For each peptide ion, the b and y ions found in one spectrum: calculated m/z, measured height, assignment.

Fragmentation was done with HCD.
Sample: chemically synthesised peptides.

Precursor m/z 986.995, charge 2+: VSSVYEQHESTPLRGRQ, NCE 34
187.108	166	b(2)
274.140	333	b(3)
360.199	666	y(3)
373.208	166	b(4)
590.813	500	y(10)(2+)
654.842	666	y(11)(2+)
726.437	333	y(6)
800.895	166	y(13)(2+)
893.945	333	y(15)(2+)
913.961	999	b(16)(2+)
930.432	166	b(8)
1059.474	333	b(9)
1613.792	166	b(14)

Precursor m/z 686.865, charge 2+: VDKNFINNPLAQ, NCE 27
147.076	729	y(1)
215.103	40	b(2)
218.114	789	y(2)
331.198	40	y(3)
343.198	40	b(3)
416.222	10	b(7)(2+)
428.250	999	y(4)
457.241	80	b(4)
473.243	110	b(8)(2+)
521.769	120	b(9)(2+)
542.293	130	y(5)
578.311	60	b(10)(2+)
604.309	130	b(5)
613.830	40	b(11)(2+)
656.336	140	y(6)
717.393	200	b(6)
769.420	120	y(7)
831.436	90	b(7)
916.489	40	y(8)
945.479	360	b(8)
1030.532	20	y(9)
1042.532	30	b(9)
1155.616	210	b(10)
1158.627	40	y(10)
1226.653	190	b(11)
1273.654	30	y(11)

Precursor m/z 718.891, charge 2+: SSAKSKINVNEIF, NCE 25
166.086	50	y(1)
175.071	40	b(2)
279.170	120	y(2)
374.203	30	b(4)
408.213	10	y(3)
458.267	20	b(9)(2+)
461.235	30	b(5)
515.288	40	b(10)(2+)
522.256	30	y(4)
579.809	759	b(11)(2+)
589.330	50	b(6)
596.340	30	y(10)(2+)
631.859	30	y(11)(2+)
636.351	999	b(12)(2+)
702.414	100	b(7)
735.367	10	y(6)
816.457	50	b(8)
915.526	120	b(9)
976.546	10	y(8)
1029.569	50	b(10)
1063.578	60	y(9)
1158.611	90	b(11)

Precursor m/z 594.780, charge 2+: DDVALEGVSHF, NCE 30
166.086	200	y(1)
231.061	539	b(2)
303.145	390	y(2)
330.130	999	b(3)
390.177	440	y(3)
394.701	50	y(7)(2+)
401.167	589	b(4)
430.219	30	y(8)(2+)
479.753	20	y(9)(2+)
489.246	80	y(4)
514.251	110	b(5)
546.267	689	y(5)
643.293	20	b(6)
675.310	679	y(6)
700.315	20	b(7)
788.394	739	y(7)
859.431	969	y(8)
958.499	110	y(9)